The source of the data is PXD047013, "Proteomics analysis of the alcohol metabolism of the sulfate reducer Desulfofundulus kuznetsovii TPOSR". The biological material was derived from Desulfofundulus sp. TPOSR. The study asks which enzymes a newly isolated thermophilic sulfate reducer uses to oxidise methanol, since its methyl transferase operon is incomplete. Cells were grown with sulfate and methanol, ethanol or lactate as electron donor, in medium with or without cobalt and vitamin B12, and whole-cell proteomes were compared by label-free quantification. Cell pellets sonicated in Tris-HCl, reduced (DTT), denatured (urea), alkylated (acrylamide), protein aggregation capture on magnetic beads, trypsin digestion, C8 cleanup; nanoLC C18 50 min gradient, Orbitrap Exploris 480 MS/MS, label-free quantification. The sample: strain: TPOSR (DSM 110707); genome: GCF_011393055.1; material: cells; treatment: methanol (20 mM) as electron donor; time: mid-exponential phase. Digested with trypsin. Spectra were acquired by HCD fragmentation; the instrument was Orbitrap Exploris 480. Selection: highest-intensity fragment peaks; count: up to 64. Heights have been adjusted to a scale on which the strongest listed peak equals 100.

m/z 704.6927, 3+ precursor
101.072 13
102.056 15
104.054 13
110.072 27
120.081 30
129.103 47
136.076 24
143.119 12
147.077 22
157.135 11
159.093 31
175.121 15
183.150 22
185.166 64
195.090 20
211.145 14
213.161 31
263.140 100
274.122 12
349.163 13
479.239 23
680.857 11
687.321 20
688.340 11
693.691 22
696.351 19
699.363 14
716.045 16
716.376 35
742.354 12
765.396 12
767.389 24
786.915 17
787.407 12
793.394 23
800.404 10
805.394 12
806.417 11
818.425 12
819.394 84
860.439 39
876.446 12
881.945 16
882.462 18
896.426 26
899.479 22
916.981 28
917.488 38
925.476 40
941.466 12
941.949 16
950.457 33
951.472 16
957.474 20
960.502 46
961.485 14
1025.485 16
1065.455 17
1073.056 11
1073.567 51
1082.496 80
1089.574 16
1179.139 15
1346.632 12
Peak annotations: {"y2 +PF": 263.140, "y5 +RYN": 696.351, "y6 +A": 767.389, "y7 +E": 896.426, "y8 +E": 1025.485, "y9 +G": 1082.496, "y18²⁺": 950.457, "b2 +VL": 213.161, "b10": 917.488, "b16²⁺": 786.915, "b18²⁺ +YN": 925.476, "y18-NH3²⁺": 941.949, "b10-H2O": 899.479, "a2": 185.166, "int(LP-CO)": 183.150, "int(GH)": 195.090, "int(LP)": 211.145, "int(PGHG)": 349.163, "E immonium": 102.056, "H immonium": 110.072, "F immonium": 120.081, "Y immonium": 136.076}
Proposed sequence: VLPGHGPASTIGEEARYNPF
Assignment confidence: probable, 90%
PTMs: none; Elemental formula: C95H142N26O29; Calculated monoisotopic mass: 2111.0436 Da; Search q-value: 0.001; Measured neutral mass: 2111.056 Da